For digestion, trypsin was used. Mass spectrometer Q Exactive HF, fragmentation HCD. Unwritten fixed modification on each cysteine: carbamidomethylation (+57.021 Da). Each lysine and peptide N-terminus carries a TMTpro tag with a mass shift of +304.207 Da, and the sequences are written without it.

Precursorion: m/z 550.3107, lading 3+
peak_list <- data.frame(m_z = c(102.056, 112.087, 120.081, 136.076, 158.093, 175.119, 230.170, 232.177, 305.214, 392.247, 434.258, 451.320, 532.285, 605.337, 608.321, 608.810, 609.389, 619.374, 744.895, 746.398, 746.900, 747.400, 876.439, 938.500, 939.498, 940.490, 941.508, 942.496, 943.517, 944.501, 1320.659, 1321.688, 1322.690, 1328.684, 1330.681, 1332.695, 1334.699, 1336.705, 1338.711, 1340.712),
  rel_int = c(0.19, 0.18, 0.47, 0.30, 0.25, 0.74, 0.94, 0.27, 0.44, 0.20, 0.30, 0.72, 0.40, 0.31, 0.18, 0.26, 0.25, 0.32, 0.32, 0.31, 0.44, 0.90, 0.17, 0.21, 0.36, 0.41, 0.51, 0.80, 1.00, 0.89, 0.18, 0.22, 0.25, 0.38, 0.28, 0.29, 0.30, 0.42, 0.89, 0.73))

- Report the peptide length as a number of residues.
  The peptide has 9 residues.

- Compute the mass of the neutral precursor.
  Neutral mass = 3 × (m/z − 1.00728) = 1647.910 Da.

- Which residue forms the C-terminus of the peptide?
  That is lysine (K).

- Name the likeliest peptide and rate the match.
  1. SSEREFGTK | secure, 99%

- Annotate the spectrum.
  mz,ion
102.056,imm. E
112.087,imm. R-NH3
120.081,imm. F
305.214,tag ion
392.247,b(1)
451.320,y(1)
608.321,b(3)
609.389,y(3)
746.398,b(4)-H2O
747.400,b(4)-NH3
876.439,b(5)-NH3

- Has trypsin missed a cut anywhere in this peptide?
  The peptide has 1, after R4.